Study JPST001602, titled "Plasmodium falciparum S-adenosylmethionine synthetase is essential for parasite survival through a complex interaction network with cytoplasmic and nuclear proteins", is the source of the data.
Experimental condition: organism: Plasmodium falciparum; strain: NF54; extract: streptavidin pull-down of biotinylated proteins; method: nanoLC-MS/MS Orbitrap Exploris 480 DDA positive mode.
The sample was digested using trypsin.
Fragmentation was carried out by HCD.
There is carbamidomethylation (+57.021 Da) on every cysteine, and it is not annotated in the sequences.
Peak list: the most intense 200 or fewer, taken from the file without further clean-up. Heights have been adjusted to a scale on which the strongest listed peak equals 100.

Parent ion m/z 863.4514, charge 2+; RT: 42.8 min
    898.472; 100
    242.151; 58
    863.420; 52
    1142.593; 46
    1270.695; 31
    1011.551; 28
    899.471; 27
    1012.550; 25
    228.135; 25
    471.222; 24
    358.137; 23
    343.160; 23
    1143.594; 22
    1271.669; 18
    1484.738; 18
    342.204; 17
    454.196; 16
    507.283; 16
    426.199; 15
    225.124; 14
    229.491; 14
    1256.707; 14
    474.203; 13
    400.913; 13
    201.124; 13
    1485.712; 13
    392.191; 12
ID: IQNDIMLPFFSVSSK
Certainty: 90%
Alternatives: none
Mods: none | Precursor mass error: +4.3 ppm | Intensity explained: 62% | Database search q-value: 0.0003 | Neutral mass: 1724.888 Da
Matched peaks:
- y5, 507.28
- y8, 898.47
- y9, 1011.55
- y10, 1142.59
- y13, 1484.74
- b2, 242.15
- b4, 471.22
- b2-NH3, 225.12
- b4-NH3, 454.20
- internal-QND, 358.14
- internal-NDIM, 474.20
- y8 13C, 899.47
- y9 13C, 1012.55
- y10 13C, 1143.59